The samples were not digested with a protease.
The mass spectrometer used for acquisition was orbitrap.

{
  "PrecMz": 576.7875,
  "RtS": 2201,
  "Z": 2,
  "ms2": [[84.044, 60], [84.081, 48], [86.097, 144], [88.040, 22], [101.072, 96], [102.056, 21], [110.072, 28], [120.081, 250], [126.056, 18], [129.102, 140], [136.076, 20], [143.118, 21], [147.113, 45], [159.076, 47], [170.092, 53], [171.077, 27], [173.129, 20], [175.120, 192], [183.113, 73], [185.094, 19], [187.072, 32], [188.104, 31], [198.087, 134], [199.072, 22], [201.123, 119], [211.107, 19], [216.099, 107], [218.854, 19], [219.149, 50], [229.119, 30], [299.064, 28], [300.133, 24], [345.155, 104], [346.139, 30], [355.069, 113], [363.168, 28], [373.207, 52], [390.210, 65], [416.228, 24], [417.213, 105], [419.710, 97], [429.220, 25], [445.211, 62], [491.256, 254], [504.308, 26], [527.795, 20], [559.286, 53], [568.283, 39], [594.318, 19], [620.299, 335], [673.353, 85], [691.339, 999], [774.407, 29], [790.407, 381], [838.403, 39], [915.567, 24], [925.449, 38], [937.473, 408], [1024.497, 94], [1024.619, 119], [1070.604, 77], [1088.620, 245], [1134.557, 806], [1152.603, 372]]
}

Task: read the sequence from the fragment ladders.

The precursor, m/z 576.7875 with charge state 2+, has neutral mass 1151.560 Da.

y series, read from the C-terminus, starting from water plus a proton (19.018):
y1 175.120: +156.102 = R
y3 390.210: +215.090 = tentatively N + T, or Q + S, order unknown
y4 491.256: +101.046 = T
y5 620.299: +129.043 = E
y6 691.339: +71.040 = A
y7 790.407: +99.068 = V
y8 937.473: +147.066 = F
y9 1024.497: +87.024 = S
What remains between the final y ion and the whole peptide (MH+)? 128.07 = Q

b ladder, read from the N-terminal end, beginning with a proton (1.007):
b2 216.099: +215.092 = tentatively N + T, or Q + S, order unknown
b3 363.168: +147.069 = F

Putting the steps together: QSFVAET[215.090 Da]R. This is not a full sequence.

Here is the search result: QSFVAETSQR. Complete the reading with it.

SQ accounts for the 215.090 gap (calc. 215.091).
Total: 1151.557 Da calculated, 1151.560 Da from the precursor.

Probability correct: 99%
Peak labels: 691.339 y(6) | 937.473 y(8) | 790.407 y(7) | 620.299 y(5) | 491.256 y(4) | 120.081 imm. F | 175.120 y(1) | 198.087 b(2)-18 | 216.099 b(2) | 345.155 b(3)-18 | 101.072 a(1) | 1024.497 y(9) | 390.210 y(3) | 445.211 b(4)-17 | 84.044 imm. E-18 | 568.283 parent-17^2 | 188.104 a(2) | 346.139 b(3)-17 | 363.168 b(3) | 199.072 b(2)-17 | 102.056 imm. E